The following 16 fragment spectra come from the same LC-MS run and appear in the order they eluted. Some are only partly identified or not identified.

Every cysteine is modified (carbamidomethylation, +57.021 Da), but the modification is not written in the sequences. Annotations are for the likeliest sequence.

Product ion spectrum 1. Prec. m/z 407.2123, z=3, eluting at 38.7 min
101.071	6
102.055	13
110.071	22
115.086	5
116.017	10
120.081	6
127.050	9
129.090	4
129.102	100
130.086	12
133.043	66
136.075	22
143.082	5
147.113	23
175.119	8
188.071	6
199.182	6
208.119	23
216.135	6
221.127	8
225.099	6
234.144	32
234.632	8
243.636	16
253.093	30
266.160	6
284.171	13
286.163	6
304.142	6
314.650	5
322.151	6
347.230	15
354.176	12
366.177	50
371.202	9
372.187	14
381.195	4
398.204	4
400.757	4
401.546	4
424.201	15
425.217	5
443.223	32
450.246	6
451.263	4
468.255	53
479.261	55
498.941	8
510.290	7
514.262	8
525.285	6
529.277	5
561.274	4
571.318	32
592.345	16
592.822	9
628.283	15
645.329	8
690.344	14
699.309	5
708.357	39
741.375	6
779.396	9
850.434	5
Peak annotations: 147.11 (y1 +K), 284.17 (y2 +H), 371.20 (y3 +S), 468.26 (y4 +P), 234.63 (y4++), 628.28 (y5 +C), 314.65 (y5++), 741.38 (y6 +I), 253.09 (b2 +DH), 127.05 (b2++), 366.18 (b3 +I), 479.26 (b4 +I), 592.35 (b5 +I), 425.22 (b7++ +CP), 129.10 (y1-H2O), 130.09 (y1-NH3), 266.16 (y2-H2O), 354.18 (y3-NH3), 450.25 (y4-H2O), 225.10 (a2), 451.26 (a4), 304.14 (internal-PSH-H2O), 322.15 (internal-PSH), 110.07 (imm(H)), 133.04 (imm(C(cam)))
Hits:
#1 DHIIICPSHK, probability 0.99
Mods: only the fixed ones | Mass error: -2.3 ppm | Matched intensity: 56% | Bonds covered: 8 of 9 | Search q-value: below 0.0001 | Source protein: Arylsulfatase (DWX27_16320, A0AAQ0RSC1) | Protein's organism: Bacteroides intestinalis | Residues whose order the peaks leave open: D1-H2

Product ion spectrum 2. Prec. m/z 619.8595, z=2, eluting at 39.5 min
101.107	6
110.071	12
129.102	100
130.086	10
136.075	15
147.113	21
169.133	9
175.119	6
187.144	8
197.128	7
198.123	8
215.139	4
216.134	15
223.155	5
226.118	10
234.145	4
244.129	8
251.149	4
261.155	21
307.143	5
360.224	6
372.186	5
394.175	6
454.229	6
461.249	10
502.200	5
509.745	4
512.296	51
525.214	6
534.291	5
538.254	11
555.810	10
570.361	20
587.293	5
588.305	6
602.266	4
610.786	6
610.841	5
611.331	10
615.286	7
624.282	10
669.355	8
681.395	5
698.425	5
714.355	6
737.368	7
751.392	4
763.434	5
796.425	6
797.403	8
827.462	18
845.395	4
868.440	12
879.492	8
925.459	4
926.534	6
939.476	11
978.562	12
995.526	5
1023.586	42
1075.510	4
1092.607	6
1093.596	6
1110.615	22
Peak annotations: 147.11 (y1 +K), 261.16 (y2 +N), 360.22 (y3 +V), 570.36 (y5 +PL), 698.43 (y6 +Q), 827.46 (y7 +E), 926.53 (y8 +V), 1023.59 (y9 +P), 512.30 (y9++), 1110.62 (y10 +S), 555.81 (y10++), 216.13 (b2 +KS), 669.36 (b6), 879.49 (b8 +PL), 978.56 (b9 +V), 1092.61 (b10 +N), 129.10 (y1-H2O), 130.09 (y1-NH3), 244.13 (y2-NH3), 681.40 (y6-NH3), 1093.60 (y10-NH3), 198.12 (b2-H2O), 101.11 (a1), 169.13 (internal-PV-CO), 197.13 (internal-PV), 226.12 (internal-QP), 454.23 (internal-PVEQ)
Hits:
#1 KSPVEQPLVNK, probability 0.99
Mods: none | Mass error: +1.1 ppm | Matched intensity: 65% | Bonds covered: 9 of 10 | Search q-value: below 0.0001 | Residues whose order the peaks leave open: P7-L8
Likely also present: GDKAAAESYLSK (2+, m/z 620.32): 234.15 (y2), 372.19 (b4), 797.40 (y7), 868.44 (y8), 939.48 (y9)

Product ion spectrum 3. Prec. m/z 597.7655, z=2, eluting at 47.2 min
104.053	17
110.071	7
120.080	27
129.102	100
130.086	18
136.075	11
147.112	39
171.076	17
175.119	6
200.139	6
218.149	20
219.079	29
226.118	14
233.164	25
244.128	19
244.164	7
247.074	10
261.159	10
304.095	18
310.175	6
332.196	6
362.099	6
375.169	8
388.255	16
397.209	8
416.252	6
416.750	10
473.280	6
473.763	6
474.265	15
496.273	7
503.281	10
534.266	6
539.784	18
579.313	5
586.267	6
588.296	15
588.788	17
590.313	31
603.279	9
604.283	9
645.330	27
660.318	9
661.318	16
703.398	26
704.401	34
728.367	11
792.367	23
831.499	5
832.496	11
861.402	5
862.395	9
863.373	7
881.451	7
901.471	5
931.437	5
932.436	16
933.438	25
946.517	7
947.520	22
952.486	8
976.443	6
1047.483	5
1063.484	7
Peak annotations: 175.12 (y1 +R), 473.28 (y4 +LQG), 645.33 (y6 +GD), 792.37 (y7 +M[Oxidation]), 1063.48 (y10 +GDV), 304.10 (b3 +MGD), 728.37 (y7-CH4SO), 104.05 (imm(M))
Hits:
#1 MGDVM[Oxidation]GDLQGR, probability 0.90
Mods: oxidation on M5 | Mass error: -0.4 ppm | Matched intensity: 12% | Bonds covered: 6 of 10 | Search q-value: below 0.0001 | Residues whose order the peaks leave open: G2-D3, G6-D7, L8-G10

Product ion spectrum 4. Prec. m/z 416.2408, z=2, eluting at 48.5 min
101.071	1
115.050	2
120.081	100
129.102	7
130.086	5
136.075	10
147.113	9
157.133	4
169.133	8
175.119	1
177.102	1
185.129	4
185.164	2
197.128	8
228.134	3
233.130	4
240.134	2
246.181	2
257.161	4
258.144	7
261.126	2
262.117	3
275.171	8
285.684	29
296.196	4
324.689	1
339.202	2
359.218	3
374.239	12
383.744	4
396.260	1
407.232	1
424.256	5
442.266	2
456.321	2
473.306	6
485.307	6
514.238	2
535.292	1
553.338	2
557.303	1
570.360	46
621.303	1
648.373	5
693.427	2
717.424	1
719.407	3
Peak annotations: 147.11 (y1 +K), 275.17 (y2 +Q), 374.24 (y3 +V), 473.31 (y4 +V), 570.36 (y5 +P), 285.68 (y5++), 717.42 (y6 +F), 359.22 (y6++), 115.05 (b2 +GG), 262.12 (b3 +F), 557.30 (b6 +PVV), 129.10 (y1-H2O), 130.09 (y1-NH3), 257.16 (y2-H2O), 258.14 (y2-NH3), 553.34 (y5-NH3), 407.23 (parent-H2O++), 169.13 (internal-PV-CO), 197.13 (internal-PV), 228.13 (internal-VQ), 296.20 (internal-PVV), 424.26 (internal-PVVQ), 101.07 (imm(Q)), 120.08 (imm(F))
Hits:
#1 GGFPVVQK, probability 0.99
Mods: none | Mass error: +2.4 ppm | Matched intensity: 81% | Bonds covered: 6 of 7 | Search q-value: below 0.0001 | Residues whose order the peaks leave open: none

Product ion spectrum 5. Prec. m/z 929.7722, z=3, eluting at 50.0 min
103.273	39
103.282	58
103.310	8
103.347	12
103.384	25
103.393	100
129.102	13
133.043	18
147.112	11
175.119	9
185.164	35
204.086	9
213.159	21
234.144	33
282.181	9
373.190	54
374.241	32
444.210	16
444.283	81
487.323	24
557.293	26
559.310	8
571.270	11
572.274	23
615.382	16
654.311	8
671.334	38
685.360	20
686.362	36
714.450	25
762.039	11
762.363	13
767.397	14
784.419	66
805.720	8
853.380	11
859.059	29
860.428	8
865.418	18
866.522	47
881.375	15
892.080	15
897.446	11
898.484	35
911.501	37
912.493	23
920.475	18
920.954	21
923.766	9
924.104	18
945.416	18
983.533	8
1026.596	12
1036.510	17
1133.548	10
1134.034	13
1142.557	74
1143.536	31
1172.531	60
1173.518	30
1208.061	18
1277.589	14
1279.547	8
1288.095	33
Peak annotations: 147.11 (y1 +K), 234.14 (y2 +S), 444.28 (y4 +PI), 559.31 (y5 +D), 898.48 (y8 +PIE), 1026.60 (y9 +K), 860.43 (y15++), 1036.51 (y18++ +HNT), 1142.56 (y20++ +PD), 1208.06 (y21++ +M), 1288.10 (y22++ +C), 859.06 (y22+++), 892.08 (y23+++ +V), 213.16 (b2 +IV), 373.19 (b3 +C), 853.38 (b7), 881.38 (b15++), 945.42 (b16++ +K), 1172.53 (b20++), 1277.59 (b22++ +PI), 129.10 (y1-H2O), 671.33 (y6-NH3), 784.42 (y7-NH3), 1133.55 (y20-H2O++), 1134.03 (y20-NH3++), 1279.55 (y22-NH3++), 185.16 (a2), 923.77 (parent-H2O+++), 924.10 (parent-NH3+++), 133.04 (imm(C(cam)))
Hits:
#1 IVCMPDHNTPTHDQDKPIEDPISK, probability 0.99
Mods: only the fixed ones | Mass error: -2.0 ppm | Matched intensity: 50% | Bonds covered: 13 of 23 | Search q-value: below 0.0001 | Source protein: 3-isopropylmalate dehydratase large subunit (leuC, A0A139LUF2) | Protein's organism: Bacteroides intestinalis | Residues whose order the peaks leave open: P5-D6, N8-T9, P10-D15, P17-E19, P21-I22

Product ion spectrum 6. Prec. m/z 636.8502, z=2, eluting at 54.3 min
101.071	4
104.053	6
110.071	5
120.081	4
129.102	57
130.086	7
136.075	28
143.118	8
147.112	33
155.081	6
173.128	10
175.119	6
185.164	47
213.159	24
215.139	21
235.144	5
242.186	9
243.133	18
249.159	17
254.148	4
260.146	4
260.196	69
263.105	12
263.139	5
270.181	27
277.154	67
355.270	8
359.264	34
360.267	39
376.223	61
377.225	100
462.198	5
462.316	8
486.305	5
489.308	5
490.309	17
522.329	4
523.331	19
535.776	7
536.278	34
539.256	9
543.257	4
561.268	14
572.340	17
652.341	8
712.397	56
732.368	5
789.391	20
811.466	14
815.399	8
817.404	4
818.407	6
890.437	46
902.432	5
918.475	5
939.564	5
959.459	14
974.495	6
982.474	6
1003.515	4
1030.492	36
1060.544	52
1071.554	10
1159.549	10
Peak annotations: 147.11 (y1 +K), 572.34 (y6), 732.37 (y7 +C), 789.39 (y8 +G), 890.44 (y9 +T), 1003.52 (y10 +I), 1060.54 (y11 +G), 213.16 (b2 +IV), 270.18 (b3 +G), 129.10 (y1-H2O), 130.09 (y1-NH3), 185.16 (a2), 242.19 (a3)
Hits:
#1 IVGITGCPAGTVK, probability 0.99
Mods: only the fixed ones | Mass error: -3.9 ppm | Matched intensity: 29% | Bonds covered: 7 of 12 | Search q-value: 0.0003 | Source protein: RNA polymerase sigma factor (DWX27_21190, A0AAQ0RR07) | Protein's organism: Bacteroides intestinalis | Residues whose order the peaks leave open: I1-V2, P8-V12
Likely also present: IEAGSYIYNSR (2+, m/z 636.81): 175.12 (y1), 243.13 (b2), 539.26 (y4), 652.34 (y5), 815.40 (y6), 902.43 (y7), 959.46 (y8), 1030.49 (y9)

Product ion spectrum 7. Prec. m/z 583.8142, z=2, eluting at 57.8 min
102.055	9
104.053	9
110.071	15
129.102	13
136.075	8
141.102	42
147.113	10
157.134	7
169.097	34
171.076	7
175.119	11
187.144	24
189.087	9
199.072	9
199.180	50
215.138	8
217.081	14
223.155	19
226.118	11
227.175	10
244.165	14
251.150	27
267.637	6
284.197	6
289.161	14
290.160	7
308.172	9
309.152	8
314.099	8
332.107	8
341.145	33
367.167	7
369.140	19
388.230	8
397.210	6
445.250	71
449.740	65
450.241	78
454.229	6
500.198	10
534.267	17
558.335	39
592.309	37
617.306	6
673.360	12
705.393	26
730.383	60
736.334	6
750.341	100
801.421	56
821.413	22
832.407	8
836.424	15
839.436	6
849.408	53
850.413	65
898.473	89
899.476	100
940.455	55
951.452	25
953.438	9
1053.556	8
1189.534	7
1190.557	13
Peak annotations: 147.11 (y1 +K), 397.21 (y3 +SY), 940.46 (y8), 227.18 (b2 +LI), 284.20 (b3 +G), 129.10 (y1-H2O), 199.18 (a2), 104.05 (imm(M)), 136.08 (imm(Y))
Hits:
#1 LIGMQQVSYK, probability 0.90
Mods: none | Mass error: -2.3 ppm | Matched intensity: 11% | Bonds covered: 4 of 9 | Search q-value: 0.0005 | Residues whose order the peaks leave open: M4-V7, S8-Y9
Likely also present: HIGPETDVPAGDIGVGGR (3+, m/z 582.96): 175.12 (y1), 251.15 (b2), 289.16 (y3), 308.17 (b3), 388.23 (y4), 445.25 (y5), 534.27 (b5), 558.34 (y6), 673.36 (y7), 730.38 (y8), 750.34 (b7), 801.42 (y9), 849.41 (b8), 898.47 (y10)

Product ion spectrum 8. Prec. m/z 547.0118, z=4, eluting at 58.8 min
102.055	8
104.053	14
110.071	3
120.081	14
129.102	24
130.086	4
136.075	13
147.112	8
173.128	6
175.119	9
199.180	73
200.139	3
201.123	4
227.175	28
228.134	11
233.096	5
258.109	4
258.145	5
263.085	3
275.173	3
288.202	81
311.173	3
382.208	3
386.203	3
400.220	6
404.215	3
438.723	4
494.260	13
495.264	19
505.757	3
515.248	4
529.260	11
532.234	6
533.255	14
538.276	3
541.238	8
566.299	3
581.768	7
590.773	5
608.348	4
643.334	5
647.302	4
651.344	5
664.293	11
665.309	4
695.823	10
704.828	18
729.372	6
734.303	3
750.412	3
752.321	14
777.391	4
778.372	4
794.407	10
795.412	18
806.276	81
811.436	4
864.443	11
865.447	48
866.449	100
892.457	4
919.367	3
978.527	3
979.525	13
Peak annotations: 147.11 (y1 +K), 275.17 (y2 +Q), 404.22 (y3 +E), 533.26 (y4 +E), 664.29 (y5 +M), 541.24 (b9++), 590.77 (b10++ +V), 704.83 (b12++ +ID), 129.10 (y1-H2O), 130.09 (y1-NH3), 258.15 (y2-NH3), 386.20 (y3-H2O), 515.25 (y4-H2O), 532.23 (b9-H2O++), 581.77 (b10-H2O++), 695.82 (b12-H2O++), 102.06 (a1), 233.10 (a2), 104.05 (imm(M)), 110.07 (imm(H))
Hits:
#1 EMNEKTPHNVIDIMEEQK, probability 0.90
Mods: none | Mass error: -0.5 ppm | Matched intensity: 20% | Bonds covered: 8 of 17 | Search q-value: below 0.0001 | Source protein: CTP synthase (pyrG, A0A6N2SFB1) | Protein's organism: Bacteroides intestinalis | Residues whose order the peaks leave open: E1-N9, I11-D12

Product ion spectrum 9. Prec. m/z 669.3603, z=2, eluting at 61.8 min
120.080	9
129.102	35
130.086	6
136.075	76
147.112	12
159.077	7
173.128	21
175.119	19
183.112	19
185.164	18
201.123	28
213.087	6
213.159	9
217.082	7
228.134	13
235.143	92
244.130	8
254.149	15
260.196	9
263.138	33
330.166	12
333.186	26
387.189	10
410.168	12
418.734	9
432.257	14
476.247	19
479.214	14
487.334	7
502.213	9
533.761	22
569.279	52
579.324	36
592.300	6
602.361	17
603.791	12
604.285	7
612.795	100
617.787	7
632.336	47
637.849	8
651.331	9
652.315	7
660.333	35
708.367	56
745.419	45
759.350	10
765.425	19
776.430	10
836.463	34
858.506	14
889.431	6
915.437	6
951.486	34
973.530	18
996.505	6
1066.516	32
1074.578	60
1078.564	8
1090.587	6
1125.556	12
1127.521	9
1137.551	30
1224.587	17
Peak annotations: 147.11 (y1 +K), 632.34 (y6), 745.42 (y7 +I), 858.51 (y8 +I), 973.53 (y9 +D), 1074.58 (y10 +T), 263.14 (b2 +YV), 479.21 (b4 +TD), 592.30 (b5 +I), 129.10 (y1-H2O), 130.09 (y1-NH3), 235.14 (a2), 330.17 (internal-TDI), 136.08 (imm(Y))
Hits:
#1 YVTDIIGQNSVK picked at isotope +1, probability 0.90
Mods: none | Matched intensity: 34% | Bonds covered: 6 of 11 | Residues whose order the peaks leave open: Y1-V2, G7-V11

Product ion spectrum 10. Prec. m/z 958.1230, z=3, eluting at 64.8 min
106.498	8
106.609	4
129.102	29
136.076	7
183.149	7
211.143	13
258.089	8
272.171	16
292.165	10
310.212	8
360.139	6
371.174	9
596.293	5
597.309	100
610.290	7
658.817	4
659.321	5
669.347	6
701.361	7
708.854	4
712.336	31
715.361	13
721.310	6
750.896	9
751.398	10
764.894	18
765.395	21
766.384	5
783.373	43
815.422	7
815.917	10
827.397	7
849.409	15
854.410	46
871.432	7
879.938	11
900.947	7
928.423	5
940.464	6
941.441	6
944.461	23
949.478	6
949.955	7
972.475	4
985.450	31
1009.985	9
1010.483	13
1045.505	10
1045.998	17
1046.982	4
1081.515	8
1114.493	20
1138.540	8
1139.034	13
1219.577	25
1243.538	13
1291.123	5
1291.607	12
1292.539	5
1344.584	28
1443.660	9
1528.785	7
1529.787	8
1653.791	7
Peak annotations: 272.17 (y2 +PR), 597.31 (y5 +PNN), 712.34 (y6 +D), 783.37 (y7 +A), 854.41 (y8 +A), 985.45 (y9 +M), 1114.49 (y10 +E), 1243.54 (y11 +E), 1344.58 (y12 +T), 1443.66 (y13 +V), 1653.79 (y15 +PL), 827.40 (y15++), 292.17 (b2 +YK), 721.31 (b6), 849.41 (b7 +K), 1219.58 (b10 +PCI), 610.29 (b10++), 658.82 (b11++ +P), 715.36 (b12++ +L), 1528.79 (b13 +V), 764.89 (b13++), 815.42 (b14++ +T), 879.94 (b15++ +E), 944.46 (b16++ +E), 1009.99 (b17++ +M), 1045.51 (b18++ +A), 1138.54 (b20++ +AD), 871.43 (b15-NH3++), 183.15 (internal-IP-CO), 211.14 (internal-IP), 258.09 (internal-PC), 310.21 (internal-PLV), 360.14 (internal-TEE), 371.17 (internal-PCI), 669.35 (internal-PLVTEE), 136.08 (imm(Y)), 659.32 (b11++ M+1), 765.40 (b13++ M+1), 815.92 (b14++ M+1), 1010.48 (b17++ M+1), 1046.00 (b18++ M+1), 1139.03 (b20++ M+1), 1529.79 (b13 M+1)
Hits:
#1 YKGNEEKPCIPLVTEEMAADPNNPR, probability 0.99
Mods: only the fixed ones | Mass error: -2.1 ppm | Matched intensity: 81% | Bonds covered: 15 of 24 | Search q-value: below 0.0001 | Source protein: RagB/SusD family nutrient uptake outer membrane protein (DWX27_11320, A0AAQ0LNP2) | Protein's organism: Bacteroides intestinalis | Residues whose order the peaks leave open: Y1-K2, G3-E6, P8-I10, P21-N23, P24-R25

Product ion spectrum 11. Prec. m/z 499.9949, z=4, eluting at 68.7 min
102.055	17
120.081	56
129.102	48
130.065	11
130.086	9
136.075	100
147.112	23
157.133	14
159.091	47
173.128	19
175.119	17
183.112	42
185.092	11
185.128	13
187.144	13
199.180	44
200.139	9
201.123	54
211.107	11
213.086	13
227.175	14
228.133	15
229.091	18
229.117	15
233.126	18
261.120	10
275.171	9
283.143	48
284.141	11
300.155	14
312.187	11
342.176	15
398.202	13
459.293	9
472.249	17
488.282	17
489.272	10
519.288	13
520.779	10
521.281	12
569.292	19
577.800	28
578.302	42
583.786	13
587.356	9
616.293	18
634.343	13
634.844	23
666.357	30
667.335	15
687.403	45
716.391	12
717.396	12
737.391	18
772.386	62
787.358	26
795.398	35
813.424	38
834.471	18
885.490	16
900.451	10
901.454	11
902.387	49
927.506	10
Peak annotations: 147.11 (y1 +K), 795.40 (y7), 398.20 (y7++), 616.29 (b6), 129.10 (y1-H2O), 130.09 (y1-NH3), 102.06 (imm(E)), 159.09 (imm(W))
Hits:
#1 KEDGSVWADLTPEGLDHK, probability 0.60

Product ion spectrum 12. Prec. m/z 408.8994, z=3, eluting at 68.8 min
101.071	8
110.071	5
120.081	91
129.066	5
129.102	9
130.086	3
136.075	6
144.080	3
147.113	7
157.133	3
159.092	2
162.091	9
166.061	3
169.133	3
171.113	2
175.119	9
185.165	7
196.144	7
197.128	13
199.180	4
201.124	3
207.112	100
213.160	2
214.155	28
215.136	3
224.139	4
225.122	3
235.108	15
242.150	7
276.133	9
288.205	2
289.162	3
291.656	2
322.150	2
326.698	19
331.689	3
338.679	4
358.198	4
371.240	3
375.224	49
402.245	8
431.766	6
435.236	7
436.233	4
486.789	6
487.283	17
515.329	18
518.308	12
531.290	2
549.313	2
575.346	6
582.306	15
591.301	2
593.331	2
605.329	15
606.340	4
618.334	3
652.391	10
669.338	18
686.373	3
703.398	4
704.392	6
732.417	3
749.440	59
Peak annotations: 175.12 (y1 +R), 289.16 (y2 +N), 402.25 (y3 +L), 515.33 (y4 +L), 652.39 (y5 +H), 326.70 (y5++), 749.44 (y6 +P), 375.22 (y6++), 431.77 (y7++ +I), 235.11 (b2 +SF), 732.42 (y6-NH3), 487.28 (y8-NH3++), 207.11 (a2), 214.16 (internal-QI-CO), 242.15 (internal-QI), 276.13 (internal-FQ), 101.07 (imm(Q)), 110.07 (imm(H)), 120.08 (imm(F))
Hits:
#1 SFQIPHLLNR, probability 0.99
Mods: none | Mass error: -0.9 ppm | Matched intensity: 66% | Bonds covered: 8 of 9 | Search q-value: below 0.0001 | Residues whose order the peaks leave open: S1-F2

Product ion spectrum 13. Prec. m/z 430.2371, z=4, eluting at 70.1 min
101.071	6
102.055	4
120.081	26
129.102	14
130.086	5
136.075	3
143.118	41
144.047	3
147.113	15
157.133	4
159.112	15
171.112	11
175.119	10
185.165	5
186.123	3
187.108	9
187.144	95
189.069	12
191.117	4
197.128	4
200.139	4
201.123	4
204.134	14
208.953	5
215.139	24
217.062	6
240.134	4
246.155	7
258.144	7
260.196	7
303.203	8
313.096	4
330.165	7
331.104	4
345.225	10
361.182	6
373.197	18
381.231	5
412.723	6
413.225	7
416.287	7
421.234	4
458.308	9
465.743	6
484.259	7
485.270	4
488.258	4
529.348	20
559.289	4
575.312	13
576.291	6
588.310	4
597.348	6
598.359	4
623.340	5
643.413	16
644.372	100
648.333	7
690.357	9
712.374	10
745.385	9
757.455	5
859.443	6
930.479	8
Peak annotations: 147.11 (y1 +K), 260.20 (y2 +L), 204.13 (y3++ +F), 623.34 (y5 +SE), 412.72 (b7++), 129.10 (y1-H2O), 130.09 (y1-NH3), 102.06 (imm(E)), 120.08 (imm(F)), 136.08 (imm(Y))
Hits:
#1 KYNHLPALSASEFLK, probability 0.90
Mods: none | Mass error: -0.4 ppm | Matched intensity: 14% | Bonds covered: 5 of 14 | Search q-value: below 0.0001 | Source protein: Fe-S cluster assembly ATPase SufC (sufC, A0A139KTU3) | Protein's organism: Bacteroides intestinalis | Residues whose order the peaks leave open: K1-A7, L8-A10, S11-E12
Likely also present: GLSVAFDLATHR (3+, m/z 429.57): 171.11 (b2), 175.12 (y1), 258.14 (b3), 413.23 (y3), 484.26 (y4), 597.35 (y5), 712.37 (y6), 859.44 (y7), 930.48 (y8)

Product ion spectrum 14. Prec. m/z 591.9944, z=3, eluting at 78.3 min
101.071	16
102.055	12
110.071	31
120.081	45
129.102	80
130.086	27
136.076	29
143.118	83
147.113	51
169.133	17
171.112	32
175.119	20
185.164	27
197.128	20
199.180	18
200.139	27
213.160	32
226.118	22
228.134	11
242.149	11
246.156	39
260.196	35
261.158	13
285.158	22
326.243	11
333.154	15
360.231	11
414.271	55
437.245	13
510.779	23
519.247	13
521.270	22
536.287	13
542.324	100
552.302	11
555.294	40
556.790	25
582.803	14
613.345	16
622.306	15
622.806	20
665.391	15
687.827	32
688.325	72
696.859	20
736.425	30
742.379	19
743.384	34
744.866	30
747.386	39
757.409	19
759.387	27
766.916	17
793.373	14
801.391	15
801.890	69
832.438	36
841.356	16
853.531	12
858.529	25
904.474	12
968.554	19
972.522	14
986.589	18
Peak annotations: 147.11 (y1 +K), 260.20 (y2 +I), 414.27 (y4 +PG), 766.92 (y14++), 242.15 (b2 +IQ), 129.10 (y1-H2O), 130.09 (y1-NH3), 101.07 (imm(Q)), 102.06 (imm(E)), 120.08 (imm(F))
Hits:
#1 IQFREMASNGLIPGIK, probability 0.90
Mods: none | Mass error: +0.4 ppm | Matched intensity: 20% | Bonds covered: 4 of 15 | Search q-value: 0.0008 | Source protein: Small ribosomal subunit protein uS14 (rpsN, A0A6N2REK5) | Protein's organism: Bacteroides intestinalis | Residues whose order the peaks leave open: I1-Q2, F3-I12, P13-G14
Likely also present: LGLTKEDFHAIYELK (3+, m/z 592.99): 171.11 (b2), 552.30 (y4), 736.43 (y6), 757.41 (b7), 904.47 (b8)

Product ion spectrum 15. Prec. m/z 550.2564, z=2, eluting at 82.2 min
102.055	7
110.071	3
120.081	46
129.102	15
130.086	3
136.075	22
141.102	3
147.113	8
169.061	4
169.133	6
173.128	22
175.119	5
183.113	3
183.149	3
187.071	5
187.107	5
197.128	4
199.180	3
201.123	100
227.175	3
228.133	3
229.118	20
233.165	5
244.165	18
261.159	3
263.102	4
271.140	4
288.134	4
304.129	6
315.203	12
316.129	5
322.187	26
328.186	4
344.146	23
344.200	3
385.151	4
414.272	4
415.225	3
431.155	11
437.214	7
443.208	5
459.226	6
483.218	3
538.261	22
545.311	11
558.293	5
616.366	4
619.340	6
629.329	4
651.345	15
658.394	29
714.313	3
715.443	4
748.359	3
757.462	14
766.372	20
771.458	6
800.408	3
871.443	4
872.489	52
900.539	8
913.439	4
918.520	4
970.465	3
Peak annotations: 175.12 (y1 +R), 322.19 (y2 +F), 437.21 (y3 +D), 538.26 (y4 +T), 651.35 (y5 +L), 766.37 (y6 +D), 913.44 (y7 +F), 970.47 (y8 +G), 187.07 (b2 +EG), 748.36 (y6-H2O), 169.06 (b2-H2O), 316.13 (b3-H2O), 431.16 (b4-H2O), 102.06 (a1), 120.08 (imm(F))
Hits:
#1 EGFDLTDFR, probability 0.99
Mods: none | Mass error: +0.1 ppm | Matched intensity: 27% | Bonds covered: 8 of 8 | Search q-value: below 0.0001 | Residues whose order the peaks leave open: none
Likely also present: DIDVIMVAPK (2+, m/z 550.80): 147.11 (y1), 229.12 (b2), 244.17 (y2), 315.20 (y3), 344.15 (b3), 414.27 (y4), 545.31 (y5), 658.39 (y6), 757.46 (y7), 872.49 (y8)

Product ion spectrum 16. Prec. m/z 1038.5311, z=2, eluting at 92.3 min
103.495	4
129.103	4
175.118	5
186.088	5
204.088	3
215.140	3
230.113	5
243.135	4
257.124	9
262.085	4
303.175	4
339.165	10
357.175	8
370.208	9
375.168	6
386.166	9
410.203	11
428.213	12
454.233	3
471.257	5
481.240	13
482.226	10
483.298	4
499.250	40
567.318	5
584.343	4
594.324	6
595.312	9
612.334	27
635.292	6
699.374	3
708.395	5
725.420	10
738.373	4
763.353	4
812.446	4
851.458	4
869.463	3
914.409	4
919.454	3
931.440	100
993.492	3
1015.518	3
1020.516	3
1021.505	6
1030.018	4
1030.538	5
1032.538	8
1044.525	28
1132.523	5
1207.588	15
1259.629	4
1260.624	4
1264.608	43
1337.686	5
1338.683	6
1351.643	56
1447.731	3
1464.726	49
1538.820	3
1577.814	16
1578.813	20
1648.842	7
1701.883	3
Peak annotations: 175.12 (y1 +R), 303.18 (y2 +Q), 635.29 (y5 +NSM), 763.35 (y6 +Q), 931.44 (y8 +PA), 1044.53 (y9 +L), 1207.59 (y10 +Y), 1264.61 (y11 +G), 1351.64 (y12 +S), 1464.73 (y13 +L), 1577.81 (y14 +I), 1648.84 (y15 +A), 243.14 (b2 +EI), 357.18 (b3 +N), 428.21 (b4 +A), 499.25 (b5 +A), 612.33 (b6 +I), 725.42 (b7 +L), 812.45 (b8 +S), 869.46 (b9 +G), 1032.54 (b10 +Y), 914.41 (y8-NH3), 1701.88 (y16-H2O), 339.17 (b3-H2O), 410.20 (b4-H2O), 481.24 (b5-H2O), 482.23 (b5-NH3), 594.32 (b6-H2O), 595.31 (b6-NH3), 708.40 (b7-NH3), 851.46 (b9-H2O), 1015.52 (b10-NH3), 215.14 (a2), 471.26 (a5), 584.34 (a6), 1030.02 (parent-NH3++), 186.09 (internal-NA), 257.12 (internal-NAA), 370.21 (internal-INAA), 1578.81 (y14 M+1)
Hits:
#1 EINAAILSGYLPAQNSMQR, probability 0.99
Mods: none | Mass error: +0.3 ppm | Matched intensity: 85% | Bonds covered: 14 of 18 | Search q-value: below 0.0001 | Residues whose order the peaks leave open: E1-I2, P12-A13, N15-M17

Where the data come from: Digestion was done with trypsin. Fragmentation: HCD; instrument: Orbitrap Exploris 480.